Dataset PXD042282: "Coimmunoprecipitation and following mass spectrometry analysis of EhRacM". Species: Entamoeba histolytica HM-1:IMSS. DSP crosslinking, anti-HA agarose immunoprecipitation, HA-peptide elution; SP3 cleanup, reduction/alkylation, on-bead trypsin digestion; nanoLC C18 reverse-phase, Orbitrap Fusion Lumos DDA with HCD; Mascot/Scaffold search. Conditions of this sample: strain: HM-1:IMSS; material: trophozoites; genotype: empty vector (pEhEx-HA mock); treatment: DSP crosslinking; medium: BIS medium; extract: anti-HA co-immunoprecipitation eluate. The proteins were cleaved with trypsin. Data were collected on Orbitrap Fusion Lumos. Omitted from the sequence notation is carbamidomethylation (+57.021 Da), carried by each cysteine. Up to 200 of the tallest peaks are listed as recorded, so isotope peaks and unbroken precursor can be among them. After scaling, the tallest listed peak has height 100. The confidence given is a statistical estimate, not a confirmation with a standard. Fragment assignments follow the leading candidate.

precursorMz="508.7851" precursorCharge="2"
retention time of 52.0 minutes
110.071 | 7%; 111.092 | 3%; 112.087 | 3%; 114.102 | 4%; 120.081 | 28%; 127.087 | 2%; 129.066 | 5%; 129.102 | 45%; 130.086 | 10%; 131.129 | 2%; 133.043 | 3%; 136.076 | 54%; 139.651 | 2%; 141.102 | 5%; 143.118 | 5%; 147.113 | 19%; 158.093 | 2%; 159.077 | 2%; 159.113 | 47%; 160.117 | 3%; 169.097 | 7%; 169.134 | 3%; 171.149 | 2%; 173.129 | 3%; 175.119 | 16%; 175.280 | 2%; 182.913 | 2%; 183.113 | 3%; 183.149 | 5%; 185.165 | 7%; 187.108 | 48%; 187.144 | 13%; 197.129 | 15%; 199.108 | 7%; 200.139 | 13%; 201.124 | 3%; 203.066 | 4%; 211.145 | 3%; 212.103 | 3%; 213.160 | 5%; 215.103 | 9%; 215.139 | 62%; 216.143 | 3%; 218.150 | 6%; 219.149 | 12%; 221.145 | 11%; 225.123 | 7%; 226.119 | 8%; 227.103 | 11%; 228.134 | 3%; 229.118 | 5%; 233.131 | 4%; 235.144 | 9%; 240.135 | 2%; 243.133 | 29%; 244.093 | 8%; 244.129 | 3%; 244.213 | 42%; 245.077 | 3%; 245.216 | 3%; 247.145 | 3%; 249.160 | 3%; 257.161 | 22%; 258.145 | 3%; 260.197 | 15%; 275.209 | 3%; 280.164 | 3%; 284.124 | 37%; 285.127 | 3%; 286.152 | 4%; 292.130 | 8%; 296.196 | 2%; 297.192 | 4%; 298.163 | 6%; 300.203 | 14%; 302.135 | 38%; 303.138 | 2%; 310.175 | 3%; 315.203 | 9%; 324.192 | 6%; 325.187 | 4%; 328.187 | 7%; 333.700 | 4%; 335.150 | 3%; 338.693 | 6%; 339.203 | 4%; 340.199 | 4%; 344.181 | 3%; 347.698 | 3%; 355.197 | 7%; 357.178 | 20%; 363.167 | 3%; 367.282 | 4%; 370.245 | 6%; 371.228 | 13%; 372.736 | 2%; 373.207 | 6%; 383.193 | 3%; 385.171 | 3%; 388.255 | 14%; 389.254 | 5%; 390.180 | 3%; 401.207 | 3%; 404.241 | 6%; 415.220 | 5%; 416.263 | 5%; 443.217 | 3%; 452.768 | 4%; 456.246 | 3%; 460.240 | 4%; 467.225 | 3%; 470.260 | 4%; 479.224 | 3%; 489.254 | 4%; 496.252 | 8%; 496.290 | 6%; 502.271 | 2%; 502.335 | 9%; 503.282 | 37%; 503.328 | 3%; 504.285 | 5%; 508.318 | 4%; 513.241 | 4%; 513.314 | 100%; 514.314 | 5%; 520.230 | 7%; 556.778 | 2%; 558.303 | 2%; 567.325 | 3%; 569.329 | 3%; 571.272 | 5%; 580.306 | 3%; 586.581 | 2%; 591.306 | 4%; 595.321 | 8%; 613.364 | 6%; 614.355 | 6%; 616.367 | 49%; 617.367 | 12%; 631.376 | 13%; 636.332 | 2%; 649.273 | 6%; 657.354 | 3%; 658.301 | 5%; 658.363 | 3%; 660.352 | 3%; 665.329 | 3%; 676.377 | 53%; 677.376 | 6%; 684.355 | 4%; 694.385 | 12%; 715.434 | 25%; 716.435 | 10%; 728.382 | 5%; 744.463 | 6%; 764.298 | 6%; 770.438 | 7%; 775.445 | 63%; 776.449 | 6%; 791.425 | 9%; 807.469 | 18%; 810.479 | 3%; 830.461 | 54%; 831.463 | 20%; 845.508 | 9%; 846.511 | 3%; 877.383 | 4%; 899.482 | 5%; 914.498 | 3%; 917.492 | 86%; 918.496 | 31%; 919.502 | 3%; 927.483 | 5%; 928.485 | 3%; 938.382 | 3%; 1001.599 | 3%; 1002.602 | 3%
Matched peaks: [(147.11, "y1 +K"), (260.20, "y2 +L"), (388.26, "y3 +Q"), (503.28, "y4 +D"), (616.37, "y5 +I"), (715.43, "y6 +V"), (830.46, "y7 +D"), (917.49, "y8 +S"), (187.11, "b2 +VS"), (302.14, "b3 +D"), (401.21, "b4 +V"), (129.10, "y1-18"), (130.09, "y1-17"), (370.25, "y3-18"), (371.23, "y3-17"), (899.48, "y8-18"), (169.10, "b2-18"), (284.12, "b3-18"), (383.19, "b4-18"), (159.11, "a2"), (373.21, "a4"), (328.19, "internal DVI"), (357.18, "internal IDQ"), (415.22, "internal SDVI"), (443.22, "internal DVID"), (456.25, "internal VIDQ"), (470.26, "internal IDQL"), (160.12, "a2 iso1"), (285.13, "b3-18 iso1"), (303.14, "b3 iso1"), (504.29, "y4 iso1"), (617.37, "y5 iso1"), (716.44, "y6 iso1"), (831.46, "y7 iso1"), (918.50, "y8 iso1"), (919.50, "y8 iso2")]
Best match: VSDVIDQLK
Confidence in the match: 99%
Modified residues: none | Molecular formula: C44H77N11O16 | Error: +0.7 ppm | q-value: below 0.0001 | Neutral mass: 1015.556 Da | Stretches of unproven order: none
Probably co-isolated: EIVYPLQR [z=2] - y1 175.12, b2 243.13, y3 416.26, y4 513.31, y5 676.38, y6 775.45